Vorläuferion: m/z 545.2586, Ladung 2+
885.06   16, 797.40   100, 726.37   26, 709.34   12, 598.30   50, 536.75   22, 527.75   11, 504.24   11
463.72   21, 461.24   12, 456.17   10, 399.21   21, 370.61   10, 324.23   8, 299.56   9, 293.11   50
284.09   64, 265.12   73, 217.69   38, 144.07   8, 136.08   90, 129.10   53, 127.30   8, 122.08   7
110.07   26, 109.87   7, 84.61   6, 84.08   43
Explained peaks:
y4+	461.24
y5+ +H	598.30
y6+ +Q	726.37
y7+ +A	797.40
y7++	399.21
y8++ +E	463.72
b2+ +YE	293.11
y6-NH3+	709.34
a2+	265.12
precursor-NH3++	536.75
imm(H)	110.07
imm(Y)	136.08
Best match: YEAQHRQSA
Confidence in the match: secure, 99%
Mods: none
Formula: C45H68N16O16
Theoretical neutral mass: 1088.4999 Da
Mass error: +2.5 ppm
Share of listed intensity explained: 62%
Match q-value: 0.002
Neutral mass: 1088.503 Da
Order taken from the database: R6-A9

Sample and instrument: This one is from Homo sapiens. Recorded for this sample: extract: MHC class I immunoprecipitated peptides. The analysis was done without digesting the sample with a protease. What were the spectra measured on? orbitrap.